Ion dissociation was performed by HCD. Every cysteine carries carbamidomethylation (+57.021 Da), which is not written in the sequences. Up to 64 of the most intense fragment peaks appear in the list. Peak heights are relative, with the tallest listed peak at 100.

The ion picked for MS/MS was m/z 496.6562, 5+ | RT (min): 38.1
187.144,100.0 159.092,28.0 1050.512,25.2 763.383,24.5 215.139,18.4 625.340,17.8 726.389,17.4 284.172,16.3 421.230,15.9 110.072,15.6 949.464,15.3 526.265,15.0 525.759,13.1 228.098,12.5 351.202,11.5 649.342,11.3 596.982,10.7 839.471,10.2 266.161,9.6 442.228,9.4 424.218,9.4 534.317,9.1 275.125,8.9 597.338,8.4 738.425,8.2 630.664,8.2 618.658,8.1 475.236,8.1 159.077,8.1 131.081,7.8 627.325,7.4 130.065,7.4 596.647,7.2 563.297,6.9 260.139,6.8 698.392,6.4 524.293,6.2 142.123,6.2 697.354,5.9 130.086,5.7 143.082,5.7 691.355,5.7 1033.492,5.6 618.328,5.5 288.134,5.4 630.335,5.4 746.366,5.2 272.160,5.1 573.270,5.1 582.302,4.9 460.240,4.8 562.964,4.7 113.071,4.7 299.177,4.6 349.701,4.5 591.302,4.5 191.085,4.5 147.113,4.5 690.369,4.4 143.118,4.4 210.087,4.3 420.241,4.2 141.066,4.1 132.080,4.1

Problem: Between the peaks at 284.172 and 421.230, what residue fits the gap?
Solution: Between the peaks lies a gap of 137.058, matching histidine (H), for which the residue mass is 137.059.

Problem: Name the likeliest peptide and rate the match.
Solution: TIGTSMTTGRPNVITWNDIHHK - 0.99

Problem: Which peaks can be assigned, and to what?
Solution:
  110.072 H immonium
  130.086 y1-NH3
  131.081 int. GT-CO
  141.066 int. GT-H2O
  147.113 y1
  159.077 int. GT
  159.092 W immonium
  187.144 a2
  215.139 b2
  260.139 int. TW-CO
  266.161 y2-H2O
  272.160 b3
  275.125 int. HH
  284.172 y2
  288.134 int. TW
  421.230 y3
  442.228 b5-H2O
  460.240 b5
  475.236 y7 2+
  525.759 y8 2+
  526.265 y8 2+ 13C
  534.317 y4
  562.964 y14 3+
  563.297 y14 3+ 13C
  573.270 b6-H2O
  582.302 y9 2+
  596.647 y15 3+
  596.982 y15 3+ 13C
  630.335 y16 3+
  630.664 y16 3+ 13C
  649.342 y5
  763.383 y6
  949.464 y7
  1033.492 y8-NH3
  1050.512 y8

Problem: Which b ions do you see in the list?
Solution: b2, b3 and b5.

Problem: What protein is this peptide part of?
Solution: Probable E3 ubiquitin-protein ligase DTX3 (DTX3, Q8N9I9), residues 293 to 314.

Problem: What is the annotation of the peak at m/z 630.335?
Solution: The peak at m/z 630.335 belongs to y16 3+, i.e. the last 16 residues (TTGRPNVITWNDIHHK), charge 3+.